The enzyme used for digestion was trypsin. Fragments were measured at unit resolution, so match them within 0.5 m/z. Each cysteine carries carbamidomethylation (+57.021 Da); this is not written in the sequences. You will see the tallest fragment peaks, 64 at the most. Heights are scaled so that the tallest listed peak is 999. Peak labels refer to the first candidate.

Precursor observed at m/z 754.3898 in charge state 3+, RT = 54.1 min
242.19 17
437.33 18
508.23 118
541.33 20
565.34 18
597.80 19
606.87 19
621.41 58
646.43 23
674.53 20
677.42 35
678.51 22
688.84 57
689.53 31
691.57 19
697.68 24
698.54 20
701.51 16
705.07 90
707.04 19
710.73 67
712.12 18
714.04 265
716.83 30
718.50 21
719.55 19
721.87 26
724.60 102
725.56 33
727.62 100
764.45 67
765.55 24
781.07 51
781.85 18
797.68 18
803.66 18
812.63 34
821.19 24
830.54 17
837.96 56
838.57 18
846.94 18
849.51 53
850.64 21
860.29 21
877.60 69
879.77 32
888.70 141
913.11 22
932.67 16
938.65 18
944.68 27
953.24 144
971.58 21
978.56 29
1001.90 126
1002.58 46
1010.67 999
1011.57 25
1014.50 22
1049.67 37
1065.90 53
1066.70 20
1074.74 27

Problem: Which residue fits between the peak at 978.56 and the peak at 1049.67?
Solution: The distance between the peaks is 71.11, which fits the residue mass of alanine (A), 71.04.

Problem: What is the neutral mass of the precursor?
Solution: M = (m/z − 1.00728) × 3 = 2260.148 Da.

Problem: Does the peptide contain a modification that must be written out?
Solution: No.

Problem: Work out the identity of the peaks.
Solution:
ion	m/z
y4	508.23
y5	621.41
y11++	646.43
y6-NH3	718.50
y12++	724.60
y13++	781.07
b14++	821.19
y14++	837.96
y7	849.51
y7 M+1	850.64
b15++	877.60
y15++	888.70
b16++	913.11
y16++	953.24
y8	978.56
y17-H2O++ or y17-NH3++	1001.90
y17++	1010.67
y9	1049.67
y18++	1074.74

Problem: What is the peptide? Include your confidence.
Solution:
1. LQDETNLRLEAENNLAVYR (confidence 0.99)

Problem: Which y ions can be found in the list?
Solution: y4, y5, y7, y8, y9, y11, y12, y13, y14, y15, y16, y17 and y18.

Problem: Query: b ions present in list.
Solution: b14, b15 and b16.

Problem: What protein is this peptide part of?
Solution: Glial fibrillary acidic protein (Gfap, P47819, Rattus norvegicus), residues 153 to 171.

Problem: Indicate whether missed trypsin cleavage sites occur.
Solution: 1: after R8.